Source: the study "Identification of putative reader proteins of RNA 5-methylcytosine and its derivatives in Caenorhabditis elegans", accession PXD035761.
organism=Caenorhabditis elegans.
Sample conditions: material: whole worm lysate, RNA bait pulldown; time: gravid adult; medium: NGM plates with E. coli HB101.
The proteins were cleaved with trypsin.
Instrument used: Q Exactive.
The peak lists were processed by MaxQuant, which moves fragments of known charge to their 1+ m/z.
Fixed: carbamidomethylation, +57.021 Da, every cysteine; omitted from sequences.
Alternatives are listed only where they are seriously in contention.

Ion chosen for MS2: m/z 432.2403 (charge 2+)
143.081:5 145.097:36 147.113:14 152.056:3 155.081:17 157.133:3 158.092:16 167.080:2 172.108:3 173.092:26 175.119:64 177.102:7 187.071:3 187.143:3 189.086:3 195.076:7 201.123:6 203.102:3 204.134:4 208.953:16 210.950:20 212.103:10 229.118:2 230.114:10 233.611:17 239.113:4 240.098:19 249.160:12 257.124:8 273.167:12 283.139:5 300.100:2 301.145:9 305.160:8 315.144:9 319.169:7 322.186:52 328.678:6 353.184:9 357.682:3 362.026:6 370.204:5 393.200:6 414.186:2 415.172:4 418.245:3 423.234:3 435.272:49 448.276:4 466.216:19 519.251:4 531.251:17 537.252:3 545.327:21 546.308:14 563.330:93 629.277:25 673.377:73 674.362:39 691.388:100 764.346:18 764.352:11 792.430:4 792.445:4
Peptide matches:
- ATQQLFR | 0.99
Mods: none
Molecular formula: C38H62N12O11
Precursor neutral mass: 862.466 Da
Identified fragments:
143.081 5 none
145.097 36 a2
147.113 14 none
152.056 3 none
155.081 17 b2-H2O
157.133 3 none
158.092 16 y1-NH3
167.080 2 none
172.108 3 none
173.092 26 b2
175.119 64 y1
177.102 7 none
187.071 3 none
187.143 3 none
189.086 3 none
195.076 7 none
201.123 6 none
203.102 3 none
204.134 4 none
208.953 16 none
210.950 20 none
212.103 10 int(TQ-H2O)
229.118 2 none
230.114 10 int(TQ)
233.611 17 none
239.113 4 none
240.098 19 none
249.160 12 none
257.124 8 int(QQ)
273.167 12 none
283.139 5 b3-H2O
300.100 2 none
301.145 9 none
305.160 8 y2-NH3
315.144 9 none
319.169 7 none
322.186 52 y2
328.678 6 none
353.184 9 none
357.682 3 none
362.026 6 none
370.204 5 none
393.200 6 none
414.186 2 none
415.172 4 none
418.245 3 y3-NH3
423.234 3 precursor-H2O^2+
435.272 49 y3
448.276 4 none
466.216 19 none
519.251 4 none
531.251 17 none
537.252 3 none
545.327 21 none
546.308 14 y4-NH3
563.330 93 y4
629.277 25 none
673.377 73 none
674.362 39 y5-NH3
691.388 100 y5
764.346 18 none
764.352 11 none
792.430 4 y6
792.445 4 none